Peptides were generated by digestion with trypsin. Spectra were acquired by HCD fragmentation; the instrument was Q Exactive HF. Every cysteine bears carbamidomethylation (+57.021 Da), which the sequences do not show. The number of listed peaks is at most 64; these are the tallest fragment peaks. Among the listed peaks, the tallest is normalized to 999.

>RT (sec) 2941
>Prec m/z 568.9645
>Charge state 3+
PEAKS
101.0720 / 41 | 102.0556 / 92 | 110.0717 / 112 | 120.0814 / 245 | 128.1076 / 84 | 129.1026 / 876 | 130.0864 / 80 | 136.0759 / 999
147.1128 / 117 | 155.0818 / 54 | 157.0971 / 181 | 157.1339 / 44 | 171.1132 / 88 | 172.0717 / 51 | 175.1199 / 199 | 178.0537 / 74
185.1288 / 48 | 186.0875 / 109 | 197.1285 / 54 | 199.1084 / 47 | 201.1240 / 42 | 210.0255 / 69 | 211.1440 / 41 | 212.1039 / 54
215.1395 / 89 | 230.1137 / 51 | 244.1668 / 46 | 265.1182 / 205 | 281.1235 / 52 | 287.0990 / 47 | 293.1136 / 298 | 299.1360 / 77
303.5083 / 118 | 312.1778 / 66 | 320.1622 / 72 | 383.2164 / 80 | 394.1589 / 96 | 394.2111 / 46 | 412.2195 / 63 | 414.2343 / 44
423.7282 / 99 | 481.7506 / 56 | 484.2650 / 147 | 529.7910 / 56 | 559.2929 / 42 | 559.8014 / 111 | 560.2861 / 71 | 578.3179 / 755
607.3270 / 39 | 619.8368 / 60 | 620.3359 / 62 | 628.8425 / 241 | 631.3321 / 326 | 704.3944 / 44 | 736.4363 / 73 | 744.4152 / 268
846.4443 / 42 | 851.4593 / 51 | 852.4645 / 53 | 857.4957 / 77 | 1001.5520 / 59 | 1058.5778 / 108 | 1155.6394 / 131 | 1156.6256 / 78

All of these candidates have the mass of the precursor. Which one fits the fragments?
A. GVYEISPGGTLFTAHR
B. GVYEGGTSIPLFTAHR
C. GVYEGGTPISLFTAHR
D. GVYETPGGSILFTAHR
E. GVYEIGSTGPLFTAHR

Answer: D, GVYETPGGSILFTAHR. The counts of b and y ions that match are 9 for A, 9 for B, 9 for C, 15 for D and 9 for E.

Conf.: near certain
Annotation: 136.0759 = immonium Y | 129.1026 = a2 | 578.3179 = y11++ | 631.3321 = y5 | 293.1136 = int YE | 744.4152 = y6 | 120.0814 = immonium F | 628.8425 = y12++ | 265.1182 = int YE-CO | 175.1199 = y1 | 157.0971 = b2 | 484.2650 = y4 | 1155.6394 = y11 | 110.0717 = immonium H | 1058.5778 = y10 | 394.1589 = int YET | 102.0556 = immonium E | 171.1132 = int TP-CO | 383.2164 = y3 | 857.4957 = y7 | 299.1360 = int PGGS | 320.1622 = b3 | 312.1778 = y2 | 412.2195 = int PGGSI | 620.3359 = y12-NH3++ | 619.8368 = y12-H2O++ | 1001.5520 = y9 | 529.7910 = y10++ | 212.1039 = int PGG | 155.0818 = int PG | 199.1084 = int TP | 201.1240 = int SI